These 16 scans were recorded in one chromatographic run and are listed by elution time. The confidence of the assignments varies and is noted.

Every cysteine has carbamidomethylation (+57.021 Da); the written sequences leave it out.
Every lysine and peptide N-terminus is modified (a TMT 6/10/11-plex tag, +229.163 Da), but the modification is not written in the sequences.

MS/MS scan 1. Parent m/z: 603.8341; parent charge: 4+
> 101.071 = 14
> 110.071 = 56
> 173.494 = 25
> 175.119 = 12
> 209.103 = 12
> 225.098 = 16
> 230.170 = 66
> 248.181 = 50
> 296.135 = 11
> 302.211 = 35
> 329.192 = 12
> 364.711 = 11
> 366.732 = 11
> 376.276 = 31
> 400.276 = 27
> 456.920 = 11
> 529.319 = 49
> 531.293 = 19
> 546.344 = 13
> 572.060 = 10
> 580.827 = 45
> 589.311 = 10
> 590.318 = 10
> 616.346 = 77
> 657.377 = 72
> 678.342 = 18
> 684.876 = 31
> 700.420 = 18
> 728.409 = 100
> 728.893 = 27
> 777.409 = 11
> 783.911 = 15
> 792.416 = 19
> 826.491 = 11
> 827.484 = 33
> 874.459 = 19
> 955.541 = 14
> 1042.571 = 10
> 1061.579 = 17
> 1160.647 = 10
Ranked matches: no peptide assigned
Observed mass: 2411.307 Da
Several fragments fit a peptide of similar m/z: GIEQAVQSHAVAEEEARK/4 at m/z 603.33, with y1 376.28, b2 400.28, b3 529.32, b4 657.38, b5 728.41, b6 827.48, b7 955.54, b8 1042.57, y7 1061.58, y8 1160.65

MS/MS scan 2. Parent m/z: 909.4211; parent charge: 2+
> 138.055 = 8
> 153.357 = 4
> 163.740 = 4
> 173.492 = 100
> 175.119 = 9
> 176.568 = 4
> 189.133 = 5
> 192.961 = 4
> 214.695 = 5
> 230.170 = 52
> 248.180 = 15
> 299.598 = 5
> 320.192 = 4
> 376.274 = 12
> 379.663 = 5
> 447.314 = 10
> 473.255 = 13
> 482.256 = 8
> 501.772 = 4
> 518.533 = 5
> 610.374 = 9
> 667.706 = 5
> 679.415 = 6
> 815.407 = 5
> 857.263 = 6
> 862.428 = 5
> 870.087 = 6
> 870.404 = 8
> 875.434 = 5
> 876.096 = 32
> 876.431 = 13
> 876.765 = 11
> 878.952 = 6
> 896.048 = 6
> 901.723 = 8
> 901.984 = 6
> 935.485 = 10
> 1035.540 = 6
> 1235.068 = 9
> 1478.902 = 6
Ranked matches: not identified
Observed mass: 1816.828 Da

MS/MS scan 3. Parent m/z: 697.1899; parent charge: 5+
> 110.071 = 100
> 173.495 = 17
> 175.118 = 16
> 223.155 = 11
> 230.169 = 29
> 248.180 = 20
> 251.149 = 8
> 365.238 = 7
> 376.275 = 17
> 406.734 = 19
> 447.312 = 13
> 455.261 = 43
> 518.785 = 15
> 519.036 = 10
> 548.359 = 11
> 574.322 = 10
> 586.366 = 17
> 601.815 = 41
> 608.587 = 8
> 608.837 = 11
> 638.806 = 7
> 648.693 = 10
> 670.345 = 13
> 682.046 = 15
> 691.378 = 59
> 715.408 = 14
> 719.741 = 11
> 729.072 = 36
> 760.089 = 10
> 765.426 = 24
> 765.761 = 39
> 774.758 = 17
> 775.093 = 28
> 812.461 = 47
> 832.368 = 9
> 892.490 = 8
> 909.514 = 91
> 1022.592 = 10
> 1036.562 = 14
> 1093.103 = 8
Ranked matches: unidentified
Observed mass: 3480.913 Da

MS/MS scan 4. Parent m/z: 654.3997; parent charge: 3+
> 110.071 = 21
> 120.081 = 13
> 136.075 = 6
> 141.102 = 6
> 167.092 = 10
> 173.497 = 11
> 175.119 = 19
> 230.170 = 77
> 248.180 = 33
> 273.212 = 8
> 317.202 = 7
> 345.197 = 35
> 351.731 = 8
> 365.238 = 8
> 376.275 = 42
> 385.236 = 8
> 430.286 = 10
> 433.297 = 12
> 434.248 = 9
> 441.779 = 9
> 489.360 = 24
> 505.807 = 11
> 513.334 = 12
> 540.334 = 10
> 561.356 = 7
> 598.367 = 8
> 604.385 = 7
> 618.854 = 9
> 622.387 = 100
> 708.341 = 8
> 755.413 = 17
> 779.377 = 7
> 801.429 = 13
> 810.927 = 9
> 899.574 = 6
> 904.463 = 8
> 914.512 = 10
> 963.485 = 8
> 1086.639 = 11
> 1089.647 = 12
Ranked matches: not identified
Observed mass: 1960.177 Da

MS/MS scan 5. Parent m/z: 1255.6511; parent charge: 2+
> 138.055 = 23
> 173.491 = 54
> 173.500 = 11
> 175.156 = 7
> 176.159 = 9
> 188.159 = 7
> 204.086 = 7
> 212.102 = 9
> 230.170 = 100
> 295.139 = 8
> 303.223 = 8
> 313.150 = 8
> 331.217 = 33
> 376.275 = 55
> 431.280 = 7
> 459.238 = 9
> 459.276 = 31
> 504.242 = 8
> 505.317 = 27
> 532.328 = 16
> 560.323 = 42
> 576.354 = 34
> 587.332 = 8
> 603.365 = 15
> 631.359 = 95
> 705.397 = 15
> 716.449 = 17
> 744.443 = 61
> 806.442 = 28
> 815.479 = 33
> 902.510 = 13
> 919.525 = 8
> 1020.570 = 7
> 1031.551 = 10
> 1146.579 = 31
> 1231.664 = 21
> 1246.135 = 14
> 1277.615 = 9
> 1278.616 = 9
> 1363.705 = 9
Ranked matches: unidentified
Observed mass: 2509.288 Da
Several fragments fit a peptide of similar m/z: TQTAIASEDMPNTLTEAEK/2 at m/z 1254.65, with y1 376.28, b2 459.28, y2 505.32, b3 560.32, y3 576.35, b4 631.36, y4 705.40, b5 744.44, y5 806.44, b6 815.48, b7 902.51, y6 919.53, b8 1031.55, b9 1146.58

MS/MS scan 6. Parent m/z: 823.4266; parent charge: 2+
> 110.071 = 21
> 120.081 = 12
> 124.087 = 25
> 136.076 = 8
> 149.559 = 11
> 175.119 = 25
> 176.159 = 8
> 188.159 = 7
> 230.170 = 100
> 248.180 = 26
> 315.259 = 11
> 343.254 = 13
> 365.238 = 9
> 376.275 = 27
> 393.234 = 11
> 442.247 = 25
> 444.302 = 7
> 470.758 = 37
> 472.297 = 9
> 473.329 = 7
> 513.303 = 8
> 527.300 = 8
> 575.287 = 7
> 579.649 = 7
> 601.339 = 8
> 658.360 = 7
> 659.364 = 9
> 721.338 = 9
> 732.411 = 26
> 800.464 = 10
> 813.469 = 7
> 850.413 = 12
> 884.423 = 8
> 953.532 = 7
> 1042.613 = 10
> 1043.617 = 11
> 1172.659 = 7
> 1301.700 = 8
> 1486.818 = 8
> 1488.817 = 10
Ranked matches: no confident match
Observed mass: 1644.839 Da

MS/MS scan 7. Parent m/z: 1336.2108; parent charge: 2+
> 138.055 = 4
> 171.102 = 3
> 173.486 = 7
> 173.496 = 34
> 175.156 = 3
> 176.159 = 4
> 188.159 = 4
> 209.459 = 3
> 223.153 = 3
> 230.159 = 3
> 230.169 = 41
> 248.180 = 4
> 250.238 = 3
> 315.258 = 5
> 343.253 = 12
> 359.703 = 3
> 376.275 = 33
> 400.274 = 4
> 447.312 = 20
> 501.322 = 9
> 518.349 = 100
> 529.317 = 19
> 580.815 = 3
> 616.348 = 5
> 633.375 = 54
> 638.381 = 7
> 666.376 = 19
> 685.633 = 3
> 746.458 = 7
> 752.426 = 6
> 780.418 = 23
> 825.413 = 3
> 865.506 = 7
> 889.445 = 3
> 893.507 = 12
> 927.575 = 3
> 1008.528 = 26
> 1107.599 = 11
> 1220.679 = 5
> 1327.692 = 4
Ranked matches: no peptide assigned
Observed mass: 2670.407 Da

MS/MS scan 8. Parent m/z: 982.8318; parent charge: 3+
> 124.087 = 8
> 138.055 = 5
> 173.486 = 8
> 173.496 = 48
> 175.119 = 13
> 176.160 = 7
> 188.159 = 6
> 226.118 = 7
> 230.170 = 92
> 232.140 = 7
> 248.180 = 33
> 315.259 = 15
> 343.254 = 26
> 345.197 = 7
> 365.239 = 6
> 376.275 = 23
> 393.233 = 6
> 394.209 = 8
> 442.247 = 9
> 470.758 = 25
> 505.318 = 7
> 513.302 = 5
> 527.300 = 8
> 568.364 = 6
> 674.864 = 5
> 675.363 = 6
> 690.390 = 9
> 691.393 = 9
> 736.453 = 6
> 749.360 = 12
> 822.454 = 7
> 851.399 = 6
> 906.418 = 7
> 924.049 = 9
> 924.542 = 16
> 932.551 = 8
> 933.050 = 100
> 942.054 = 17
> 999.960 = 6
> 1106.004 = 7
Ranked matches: unknown
Observed mass: 2945.474 Da

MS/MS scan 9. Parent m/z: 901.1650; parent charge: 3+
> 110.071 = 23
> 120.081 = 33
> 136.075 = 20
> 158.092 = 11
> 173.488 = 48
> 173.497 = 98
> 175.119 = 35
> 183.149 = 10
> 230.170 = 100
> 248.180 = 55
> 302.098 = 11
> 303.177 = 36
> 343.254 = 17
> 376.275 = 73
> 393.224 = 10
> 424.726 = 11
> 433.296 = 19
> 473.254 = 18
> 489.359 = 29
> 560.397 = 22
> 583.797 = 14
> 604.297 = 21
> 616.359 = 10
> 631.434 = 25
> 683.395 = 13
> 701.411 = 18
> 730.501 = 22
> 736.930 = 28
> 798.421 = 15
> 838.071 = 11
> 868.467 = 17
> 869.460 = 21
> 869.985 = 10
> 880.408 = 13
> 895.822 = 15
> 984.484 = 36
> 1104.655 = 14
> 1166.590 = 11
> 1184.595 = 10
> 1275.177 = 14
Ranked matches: {"DQLPSWIDQERSWAVATLK": "65%", "something unlisted": "35%"}
Observed mass: 2700.473 Da
Peak annotations:
230.17	tag ion
376.28	y1
473.25	b2
489.36	y2
683.40	b4
1104.66	y8
1166.59	b8-H2O
1184.60	b8

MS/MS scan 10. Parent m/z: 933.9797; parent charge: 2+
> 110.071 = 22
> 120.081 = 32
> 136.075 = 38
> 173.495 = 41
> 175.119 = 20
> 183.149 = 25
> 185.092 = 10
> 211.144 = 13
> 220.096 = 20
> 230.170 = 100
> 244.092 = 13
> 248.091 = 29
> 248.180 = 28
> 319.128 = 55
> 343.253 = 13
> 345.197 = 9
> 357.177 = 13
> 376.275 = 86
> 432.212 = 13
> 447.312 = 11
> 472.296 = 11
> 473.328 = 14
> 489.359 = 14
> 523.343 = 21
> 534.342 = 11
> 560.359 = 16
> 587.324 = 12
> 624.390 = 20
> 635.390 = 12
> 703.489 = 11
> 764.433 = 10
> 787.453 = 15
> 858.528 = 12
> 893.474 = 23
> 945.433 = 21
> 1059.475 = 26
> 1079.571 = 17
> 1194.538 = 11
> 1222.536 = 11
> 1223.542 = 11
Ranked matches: no peptide assigned
Observed mass: 1865.945 Da

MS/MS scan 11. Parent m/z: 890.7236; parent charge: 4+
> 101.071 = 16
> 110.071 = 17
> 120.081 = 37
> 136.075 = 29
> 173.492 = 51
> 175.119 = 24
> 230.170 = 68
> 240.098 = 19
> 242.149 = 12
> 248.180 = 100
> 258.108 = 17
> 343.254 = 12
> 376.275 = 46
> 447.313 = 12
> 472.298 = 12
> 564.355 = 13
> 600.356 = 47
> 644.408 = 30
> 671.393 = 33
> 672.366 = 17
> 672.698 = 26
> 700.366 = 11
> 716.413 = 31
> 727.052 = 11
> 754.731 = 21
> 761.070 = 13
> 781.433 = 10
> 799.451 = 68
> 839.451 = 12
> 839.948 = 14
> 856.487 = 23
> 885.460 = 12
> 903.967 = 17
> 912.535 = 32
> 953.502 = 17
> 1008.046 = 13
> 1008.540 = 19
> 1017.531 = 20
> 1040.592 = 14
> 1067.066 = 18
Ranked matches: no peptide assigned
Observed mass: 3558.865 Da

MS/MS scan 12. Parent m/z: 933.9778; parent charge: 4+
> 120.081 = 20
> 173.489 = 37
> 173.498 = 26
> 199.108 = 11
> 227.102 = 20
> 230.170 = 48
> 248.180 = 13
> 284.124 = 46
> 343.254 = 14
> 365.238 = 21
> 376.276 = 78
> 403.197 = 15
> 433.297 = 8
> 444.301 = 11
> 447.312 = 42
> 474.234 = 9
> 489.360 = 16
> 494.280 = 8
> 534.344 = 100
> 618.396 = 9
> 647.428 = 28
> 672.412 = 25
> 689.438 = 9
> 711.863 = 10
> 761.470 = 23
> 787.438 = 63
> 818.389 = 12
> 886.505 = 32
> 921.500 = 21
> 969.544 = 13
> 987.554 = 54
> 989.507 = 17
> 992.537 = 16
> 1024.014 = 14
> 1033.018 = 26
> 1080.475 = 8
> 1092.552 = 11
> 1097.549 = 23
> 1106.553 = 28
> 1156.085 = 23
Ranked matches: unknown
Observed mass: 3731.882 Da

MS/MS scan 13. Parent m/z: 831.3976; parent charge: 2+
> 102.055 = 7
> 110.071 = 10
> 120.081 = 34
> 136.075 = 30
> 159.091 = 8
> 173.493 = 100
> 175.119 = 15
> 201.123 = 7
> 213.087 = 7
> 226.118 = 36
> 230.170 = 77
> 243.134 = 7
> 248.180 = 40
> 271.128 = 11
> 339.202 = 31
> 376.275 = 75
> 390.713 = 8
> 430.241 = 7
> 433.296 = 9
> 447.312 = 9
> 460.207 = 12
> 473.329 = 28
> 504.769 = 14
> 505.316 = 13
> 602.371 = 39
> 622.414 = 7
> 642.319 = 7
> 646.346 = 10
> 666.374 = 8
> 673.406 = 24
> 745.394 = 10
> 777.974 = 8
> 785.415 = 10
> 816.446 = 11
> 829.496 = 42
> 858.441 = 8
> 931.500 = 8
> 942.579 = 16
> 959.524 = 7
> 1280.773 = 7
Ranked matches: none found
Observed mass: 1660.781 Da

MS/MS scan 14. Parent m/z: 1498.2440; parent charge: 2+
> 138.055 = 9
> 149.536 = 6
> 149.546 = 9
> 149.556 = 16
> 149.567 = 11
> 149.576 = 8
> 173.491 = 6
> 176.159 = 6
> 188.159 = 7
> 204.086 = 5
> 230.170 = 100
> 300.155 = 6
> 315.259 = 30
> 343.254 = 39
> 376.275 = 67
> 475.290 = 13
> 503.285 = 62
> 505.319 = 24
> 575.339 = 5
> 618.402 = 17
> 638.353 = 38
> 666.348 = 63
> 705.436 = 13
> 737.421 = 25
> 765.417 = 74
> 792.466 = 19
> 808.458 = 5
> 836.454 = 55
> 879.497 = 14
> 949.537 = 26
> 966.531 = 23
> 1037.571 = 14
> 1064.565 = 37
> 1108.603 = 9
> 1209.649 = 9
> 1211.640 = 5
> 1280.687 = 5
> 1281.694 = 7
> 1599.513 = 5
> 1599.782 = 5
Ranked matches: unassigned
Observed mass: 2994.473 Da

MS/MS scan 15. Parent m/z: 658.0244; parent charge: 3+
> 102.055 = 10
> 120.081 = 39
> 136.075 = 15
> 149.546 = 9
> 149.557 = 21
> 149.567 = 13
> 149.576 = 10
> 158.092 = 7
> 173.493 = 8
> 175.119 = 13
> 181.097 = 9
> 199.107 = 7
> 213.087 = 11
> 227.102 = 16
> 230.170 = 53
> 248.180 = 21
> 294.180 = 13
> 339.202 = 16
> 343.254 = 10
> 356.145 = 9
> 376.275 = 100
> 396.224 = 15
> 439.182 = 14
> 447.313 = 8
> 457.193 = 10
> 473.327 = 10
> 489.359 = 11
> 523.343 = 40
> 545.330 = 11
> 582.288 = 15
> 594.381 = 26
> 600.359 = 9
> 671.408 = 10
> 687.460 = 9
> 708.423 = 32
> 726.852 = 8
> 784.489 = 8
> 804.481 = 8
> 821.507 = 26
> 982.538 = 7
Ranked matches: no peptide assigned
Observed mass: 1971.051 Da

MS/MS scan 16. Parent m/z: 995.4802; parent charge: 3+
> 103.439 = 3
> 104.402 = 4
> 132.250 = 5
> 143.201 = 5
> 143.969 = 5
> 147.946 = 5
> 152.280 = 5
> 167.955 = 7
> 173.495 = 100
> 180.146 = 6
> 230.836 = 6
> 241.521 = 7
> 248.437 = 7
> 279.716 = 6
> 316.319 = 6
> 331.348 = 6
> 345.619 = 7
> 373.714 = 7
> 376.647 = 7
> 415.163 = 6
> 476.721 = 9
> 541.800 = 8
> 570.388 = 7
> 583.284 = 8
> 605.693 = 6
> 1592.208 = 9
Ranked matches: not identified
Observed mass: 2983.419 Da

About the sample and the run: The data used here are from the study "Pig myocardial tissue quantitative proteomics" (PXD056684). Species sampled: Sus scrofa domesticus. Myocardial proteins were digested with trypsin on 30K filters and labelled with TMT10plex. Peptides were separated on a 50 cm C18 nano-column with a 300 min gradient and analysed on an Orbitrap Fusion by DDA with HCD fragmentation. The sample: strain: Large White; material: myocardial tissue. Proteins were proteolysed with trypsin. Which instrument and fragmentation? Orbitrap Fusion and HCD.